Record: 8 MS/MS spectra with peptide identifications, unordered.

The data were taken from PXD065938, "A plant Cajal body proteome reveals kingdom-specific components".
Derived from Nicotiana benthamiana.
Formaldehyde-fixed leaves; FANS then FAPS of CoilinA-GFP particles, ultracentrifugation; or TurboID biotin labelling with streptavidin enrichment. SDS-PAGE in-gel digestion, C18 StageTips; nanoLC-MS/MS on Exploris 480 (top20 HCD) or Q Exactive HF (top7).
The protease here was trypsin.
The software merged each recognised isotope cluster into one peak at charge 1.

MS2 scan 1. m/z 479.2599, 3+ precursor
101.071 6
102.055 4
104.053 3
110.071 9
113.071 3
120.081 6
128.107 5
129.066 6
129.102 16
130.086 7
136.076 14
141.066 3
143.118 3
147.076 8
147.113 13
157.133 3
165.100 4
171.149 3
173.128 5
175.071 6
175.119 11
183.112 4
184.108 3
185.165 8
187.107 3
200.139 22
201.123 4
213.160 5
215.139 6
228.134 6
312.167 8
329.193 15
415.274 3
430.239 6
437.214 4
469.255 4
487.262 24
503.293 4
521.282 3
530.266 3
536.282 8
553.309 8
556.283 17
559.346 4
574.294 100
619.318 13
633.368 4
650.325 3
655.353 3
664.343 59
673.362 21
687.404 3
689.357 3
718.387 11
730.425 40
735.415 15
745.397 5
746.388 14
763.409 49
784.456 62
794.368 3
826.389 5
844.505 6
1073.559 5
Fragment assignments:
ion	m/z
y_1 +R	175.12
y_3 +PG	329.19
y_3++	165.10
y_4 +T	430.24
y_5 +G	487.26
y_6 +S	574.29
y_7 +V	673.36
b_4	437.21
b_5 +V	536.28
b_6 +Q	664.34
b_7 +V	763.41
y_3-NH3	312.17
y_5-H2O	469.26
y_6-H2O	556.28
y_7-H2O	655.35
b_7-H2O	745.40
b_7-NH3	746.39
a_2	215.14
a_7	735.42
precursor++	718.39
internal VS	187.11
internal VQ-CO	200.14
internal VQ	228.13
Imm-Q	101.07
Imm-E	102.06
Imm-H	110.07
ID: LEHGVQVVSGTPGR
Reliability: 99%

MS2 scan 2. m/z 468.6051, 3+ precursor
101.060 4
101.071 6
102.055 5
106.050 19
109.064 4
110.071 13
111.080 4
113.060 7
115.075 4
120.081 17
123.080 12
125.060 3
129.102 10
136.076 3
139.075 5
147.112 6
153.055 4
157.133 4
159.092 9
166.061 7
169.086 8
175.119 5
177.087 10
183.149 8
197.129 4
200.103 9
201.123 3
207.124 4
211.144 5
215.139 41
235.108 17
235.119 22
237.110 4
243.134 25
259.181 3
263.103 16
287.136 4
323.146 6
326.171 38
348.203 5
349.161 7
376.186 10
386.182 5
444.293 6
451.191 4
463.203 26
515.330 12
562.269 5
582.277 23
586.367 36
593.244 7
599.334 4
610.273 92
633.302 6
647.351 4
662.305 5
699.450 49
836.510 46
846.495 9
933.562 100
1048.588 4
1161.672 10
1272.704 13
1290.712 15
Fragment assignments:
ion	m/z
y_1 +R	175.12
y_4 +LVG	444.29
y_5 +A	515.33
y_6 +A	586.37
y_7 +L	699.45
y_8 +H	836.51
y_9 +P	933.56
y_10 +D	1048.59
y_11 +L	1161.67
y_12 +E	1290.71
b_2 +LE	243.13
y_12-H2O	1272.70
a_2	215.14
internal PH-CO	207.12
internal PH	235.12
internal LDP	326.17
internal PHL	348.20
Imm-E	102.06
Imm-H	110.07
ID: LELDPHLAALVGR
Reliability: 99%

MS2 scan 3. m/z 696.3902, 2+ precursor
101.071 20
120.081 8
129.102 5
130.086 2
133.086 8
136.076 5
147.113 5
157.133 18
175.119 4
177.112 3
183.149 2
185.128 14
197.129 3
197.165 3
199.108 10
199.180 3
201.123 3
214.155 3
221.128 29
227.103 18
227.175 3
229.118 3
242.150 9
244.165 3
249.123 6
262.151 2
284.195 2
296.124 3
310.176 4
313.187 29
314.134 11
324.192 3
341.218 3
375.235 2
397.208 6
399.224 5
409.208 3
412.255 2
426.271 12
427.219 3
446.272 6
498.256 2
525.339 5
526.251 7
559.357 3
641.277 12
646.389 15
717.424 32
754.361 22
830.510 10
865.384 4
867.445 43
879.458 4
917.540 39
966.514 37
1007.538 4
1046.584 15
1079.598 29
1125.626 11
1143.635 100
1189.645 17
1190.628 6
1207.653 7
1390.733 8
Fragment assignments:
ion	m/z
y_1 +K	147.11
y_2 +Y	310.18
y_3 +S	397.21
y_4 +E	526.25
y_5 +D	641.28
y_6 +L	754.36
y_7 +L	867.45
y_8 +V	966.51
y_9 +L	1079.60
y_10 +Q	1207.65
b_2 +AL	185.13
b_3 +Q	313.19
b_4 +L	426.27
b_5 +V	525.34
y_1-H2O	129.10
y_1-NH3	130.09
y_10-H2O	1189.65
y_10-NH3	1190.63
a_2	157.13
internal QLV	341.22
Imm-Q	101.07
Imm-Y	136.08
ID: ALQLVLLDESYK
Reliability: 99%

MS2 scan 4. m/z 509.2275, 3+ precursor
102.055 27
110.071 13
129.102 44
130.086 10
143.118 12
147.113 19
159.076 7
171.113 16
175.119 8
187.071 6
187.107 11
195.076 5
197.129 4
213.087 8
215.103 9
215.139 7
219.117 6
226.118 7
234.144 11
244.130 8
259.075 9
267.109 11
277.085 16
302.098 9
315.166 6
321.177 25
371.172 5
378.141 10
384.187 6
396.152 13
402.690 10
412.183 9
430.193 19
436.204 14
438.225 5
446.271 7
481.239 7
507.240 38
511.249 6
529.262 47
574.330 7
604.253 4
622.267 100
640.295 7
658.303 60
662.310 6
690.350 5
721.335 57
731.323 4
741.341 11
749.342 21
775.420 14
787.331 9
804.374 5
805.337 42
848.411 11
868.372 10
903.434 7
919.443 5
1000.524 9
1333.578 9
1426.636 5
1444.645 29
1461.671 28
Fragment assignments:
ion	m/z
y_1 +K	147.11
y_2 +S	234.14
y_3 +S	321.18
y_4 +D	436.20
y_5 +A	507.24
y_6 +D	622.27
y_7 +V	721.34
y_8 +M(+15.99)	868.37
b_2 +KD	244.13
b_3 +A	315.17
b_4 +D	430.19
b_5 +V	529.26
b_6 +E	658.30
b_7 +M(+15.99)	805.34
y_1-H2O	129.10
y_1-NH3	130.09
y_6-H2O	604.25
y_8-CH4SO	804.37
y_13-CH4SO	1333.58
b_2-H2O	226.12
b_4-H2O	412.18
b_5-H2O	511.25
b_6-H2O	640.30
b_7-CH4SO	741.34
b_7-H2O	787.33
internal DA-CO	159.08
internal DA	187.07
internal DV-CO	187.11
internal DV	215.10
internal EM(+15.99)-H2O	259.08
internal EM(+15.99)	277.09
internal DAD	302.10
Imm-E	102.06
ID: KDADVEM(+15.99)VDADSSK
Reliability: 99%

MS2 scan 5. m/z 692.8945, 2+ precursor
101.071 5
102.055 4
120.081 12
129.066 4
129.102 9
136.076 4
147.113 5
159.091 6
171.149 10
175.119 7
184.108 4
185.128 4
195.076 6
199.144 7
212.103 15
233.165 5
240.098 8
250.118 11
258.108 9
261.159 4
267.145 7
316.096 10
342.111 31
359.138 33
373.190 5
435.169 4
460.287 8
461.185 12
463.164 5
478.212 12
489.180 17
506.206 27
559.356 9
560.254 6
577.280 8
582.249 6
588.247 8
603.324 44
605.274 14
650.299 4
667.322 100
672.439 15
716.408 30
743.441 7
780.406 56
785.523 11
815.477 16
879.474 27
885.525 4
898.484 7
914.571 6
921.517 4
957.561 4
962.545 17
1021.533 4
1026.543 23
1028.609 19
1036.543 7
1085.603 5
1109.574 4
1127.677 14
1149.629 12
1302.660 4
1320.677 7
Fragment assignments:
ion	m/z
y_1 +R	175.12
y_4 +SVV	460.29
y_5 +V	559.36
y_6 +L	672.44
y_7 +L	785.52
y_8 +E	914.57
y_9 +N	1028.61
y_10 +V	1127.68
b_2 +EQ	258.11
b_2-H2O	240.10
b_5-H2O	582.25
a_1	102.06
Imm-Q	101.07
ID: EQVNELLVSVVR
Reliability: 90%

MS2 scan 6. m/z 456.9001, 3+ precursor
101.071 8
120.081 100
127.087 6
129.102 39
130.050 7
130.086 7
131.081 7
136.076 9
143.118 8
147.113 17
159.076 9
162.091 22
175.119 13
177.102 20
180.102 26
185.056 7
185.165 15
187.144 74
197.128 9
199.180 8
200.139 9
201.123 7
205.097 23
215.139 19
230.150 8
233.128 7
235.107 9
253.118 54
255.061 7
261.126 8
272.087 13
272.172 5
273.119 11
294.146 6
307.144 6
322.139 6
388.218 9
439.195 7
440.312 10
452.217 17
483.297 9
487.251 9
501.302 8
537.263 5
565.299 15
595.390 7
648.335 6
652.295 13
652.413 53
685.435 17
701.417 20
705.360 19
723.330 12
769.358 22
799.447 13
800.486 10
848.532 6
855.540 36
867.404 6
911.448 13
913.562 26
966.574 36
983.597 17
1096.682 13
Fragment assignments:
ion	m/z
y_1 +K	147.11
y_2 +M(+15.99)	294.15
y_4 +GT	452.22
y_5 +L	565.30
y_7 +GM(+15.99)	769.36
b_2 +TI	215.14
b_5 +SAN	487.25
y_1-H2O	129.10
y_1-NH3	130.09
y_2-CH4SO	230.15
y_4-CH4SO	388.22
y_5-CH4SO	501.30
y_6-CH4SO	648.34
y_7-CH4SO	705.36
b_2-H2O	197.13
a_2	187.14
ID: TISANIGM(+15.99)LGTM(+15.99)K
Reliability: 99%

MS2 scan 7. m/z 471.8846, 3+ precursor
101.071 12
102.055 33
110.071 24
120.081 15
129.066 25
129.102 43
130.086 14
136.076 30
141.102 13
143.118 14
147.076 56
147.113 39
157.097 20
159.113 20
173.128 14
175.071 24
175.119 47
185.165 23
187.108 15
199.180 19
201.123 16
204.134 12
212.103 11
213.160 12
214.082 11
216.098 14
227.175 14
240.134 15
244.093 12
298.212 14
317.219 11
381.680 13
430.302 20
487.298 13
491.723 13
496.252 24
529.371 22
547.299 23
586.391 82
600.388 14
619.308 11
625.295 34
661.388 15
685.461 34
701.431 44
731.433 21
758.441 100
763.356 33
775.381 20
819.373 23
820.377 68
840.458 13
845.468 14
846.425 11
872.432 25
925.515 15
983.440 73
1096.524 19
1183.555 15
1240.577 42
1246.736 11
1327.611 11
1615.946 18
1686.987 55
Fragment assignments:
ion	m/z
y_1 +R	175.12
y_4 +SFS	496.25
y_5 +E	625.30
y_6++ +H	381.68
y_7 +G	819.37
y_8++ +Y	491.72
b_2 +SS	175.07
b_3-H2O	214.08
a_2	147.08
Imm-E	102.06
Imm-H	110.07
Imm-F	120.08
Imm-Y	136.08
ID: SSGSLYGHESFSR
Reliability: 99%

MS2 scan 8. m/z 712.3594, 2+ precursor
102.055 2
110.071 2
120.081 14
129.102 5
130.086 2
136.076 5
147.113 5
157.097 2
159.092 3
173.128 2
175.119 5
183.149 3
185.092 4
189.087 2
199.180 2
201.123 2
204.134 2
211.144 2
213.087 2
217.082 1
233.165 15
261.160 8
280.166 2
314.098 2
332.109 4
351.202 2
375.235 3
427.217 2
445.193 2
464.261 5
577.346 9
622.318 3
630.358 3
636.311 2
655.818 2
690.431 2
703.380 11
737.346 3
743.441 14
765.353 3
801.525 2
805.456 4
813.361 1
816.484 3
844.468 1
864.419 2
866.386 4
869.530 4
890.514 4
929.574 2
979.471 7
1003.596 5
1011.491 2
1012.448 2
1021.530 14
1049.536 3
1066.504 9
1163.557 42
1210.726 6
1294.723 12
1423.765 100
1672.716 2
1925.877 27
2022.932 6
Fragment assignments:
ion	m/z
y_1 +K	147.11
y_2 +G	204.13
y_3 +F	351.20
y_6 +AAE	622.32
y_7 +D	737.35
y_8 +E	866.39
y_9 +L	979.47
y_10 +S	1066.50
y_11 +P	1163.56
y_12++ +F	655.82
b_2 +IF	261.16
y_1-H2O	129.10
y_1-NH3	130.09
a_2	233.17
internal PSLE	427.22
internal SLED	445.19
Imm-E	102.06
Imm-F	120.08
ID: IFPSLEDAAEFGK
Reliability: 99%